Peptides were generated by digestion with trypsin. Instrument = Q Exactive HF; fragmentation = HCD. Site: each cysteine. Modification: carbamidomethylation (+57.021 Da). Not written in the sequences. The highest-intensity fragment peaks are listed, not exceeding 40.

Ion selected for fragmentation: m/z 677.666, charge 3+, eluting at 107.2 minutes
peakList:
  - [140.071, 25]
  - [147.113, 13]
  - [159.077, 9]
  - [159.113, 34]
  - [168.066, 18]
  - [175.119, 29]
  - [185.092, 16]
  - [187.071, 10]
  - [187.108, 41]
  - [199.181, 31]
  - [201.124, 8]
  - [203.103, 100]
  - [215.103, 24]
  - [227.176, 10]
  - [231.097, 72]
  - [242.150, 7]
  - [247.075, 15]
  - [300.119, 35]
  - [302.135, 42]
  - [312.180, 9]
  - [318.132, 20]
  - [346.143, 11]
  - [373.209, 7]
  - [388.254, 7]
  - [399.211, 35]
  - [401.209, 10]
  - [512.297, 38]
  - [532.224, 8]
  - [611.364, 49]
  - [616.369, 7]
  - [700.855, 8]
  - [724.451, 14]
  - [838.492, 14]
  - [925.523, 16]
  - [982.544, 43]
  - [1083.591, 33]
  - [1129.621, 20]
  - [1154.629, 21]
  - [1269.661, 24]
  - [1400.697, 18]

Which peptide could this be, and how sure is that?
TESVDVMDATGSNIVLSHR (99%)

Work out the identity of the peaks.
159.077 int(TG); 159.113 int(SV-CO); 175.119 y1; 187.071 int(DA); 187.108 int(SV); 201.124 int(LS); 203.103 a2; 215.103 int(VD); 231.097 b2; 247.075 int(MD); 300.119 b3-H2O; 302.135 int(SVD); 312.180 y2; 318.132 b3; 346.143 int(DVM); 399.211 y3; 512.297 y4; 532.224 b5; 611.364 y5; 700.855 y13^2; 724.451 y6; 838.492 y7; 925.523 y8; 982.544 y9; 1083.591 y10; 1154.629 y11; 1269.661 y12; 1400.697 y13

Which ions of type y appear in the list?
y1, y2, y3, y4, y5, y6, y7, y8, y9, y10, y11, y12 and y13.

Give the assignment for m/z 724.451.
That peak, m/z 724.451, is y6: the last 6 residues (IVLSHR), charge 1+.